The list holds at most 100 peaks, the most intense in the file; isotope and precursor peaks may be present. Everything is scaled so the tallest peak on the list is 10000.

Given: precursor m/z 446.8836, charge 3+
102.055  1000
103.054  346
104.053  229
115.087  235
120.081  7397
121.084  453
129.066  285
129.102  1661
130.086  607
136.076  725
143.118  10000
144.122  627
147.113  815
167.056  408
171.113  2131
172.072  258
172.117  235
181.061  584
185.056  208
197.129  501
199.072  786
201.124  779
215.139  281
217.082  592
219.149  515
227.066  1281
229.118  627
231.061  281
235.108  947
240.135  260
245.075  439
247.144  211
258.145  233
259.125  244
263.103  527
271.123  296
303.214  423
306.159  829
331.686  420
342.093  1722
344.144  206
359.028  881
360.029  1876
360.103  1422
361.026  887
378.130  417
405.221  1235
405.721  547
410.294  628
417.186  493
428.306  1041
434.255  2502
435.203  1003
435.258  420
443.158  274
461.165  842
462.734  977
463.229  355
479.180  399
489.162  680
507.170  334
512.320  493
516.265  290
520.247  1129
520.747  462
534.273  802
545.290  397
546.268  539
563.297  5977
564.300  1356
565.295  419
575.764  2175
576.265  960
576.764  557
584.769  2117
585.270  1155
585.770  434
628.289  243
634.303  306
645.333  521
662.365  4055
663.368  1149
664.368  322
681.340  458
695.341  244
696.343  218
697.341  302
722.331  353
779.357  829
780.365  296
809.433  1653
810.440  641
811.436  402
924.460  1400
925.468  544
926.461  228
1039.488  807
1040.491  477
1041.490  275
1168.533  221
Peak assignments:
147.113: y1 +K
303.214: y2 +R
434.255: y3 +M
563.297: y4 +E
662.365: y5 +V
331.686: y5^2
809.433: y6 +F
405.221: y6^2
924.460: y7 +D
462.734: y7^2
1039.488: y8 +D
520.247: y8^2
1168.533: y9 +E
584.769: y9^2
634.303: y10^2 +V
171.113: b2 +AV
129.102: y1-18
130.086: y1-17
545.290: y4-18
546.268: y4-17
645.333: y5-17
575.764: y9-18^2
143.118: a2
201.124: internal-VE-28
217.082: internal-ED-28
219.149: internal-FV-28
227.066: internal-ED-18
229.118: internal-VE
231.061: internal-DD
235.108: internal-DF-28
245.075: internal-ED
247.144: internal-FV
263.103: internal-DF
342.093: internal-EDD-18
344.144: internal-VED
360.103: internal-EDD
378.130: internal-DDF
507.170: internal-EDDF
102.055: immonium E
104.053: immonium M
120.081: immonium F
121.084: immonium F isotope
144.122: a2 isotope
172.117: b2 isotope
405.721: y6^2 isotope
435.258: y3 isotope
520.747: y8^2 isotope
564.300: y4 isotope
576.265: y9-18^2 isotope
576.764: y9-18^2 2nd isotope
585.270: y9^2 isotope
585.770: y9^2 2nd isotope
663.368: y5 isotope
664.368: y5 2nd isotope
810.440: y6 isotope
811.436: y6 2nd isotope
925.468: y7 isotope
1040.491: y8 isotope
1041.490: y8 2nd isotope
Candidates:
  AVEDDFVEMRK, probability 99%
PTMs: none
Formula: C57H91N15O20S
Share of listed intensity explained: 77%
Bonds covered: 10 of 10
Species: Homo sapiens
Observed mass: 1337.629 Da

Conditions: The sample was obtained from Homo sapiens. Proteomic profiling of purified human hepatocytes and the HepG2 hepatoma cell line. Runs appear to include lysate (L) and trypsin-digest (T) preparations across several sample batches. Experimental condition: method: Q Exactive, LC-MS/MS. The peptides come from proteins digested with trypsin. The spectra were recorded with HCD fragmentation.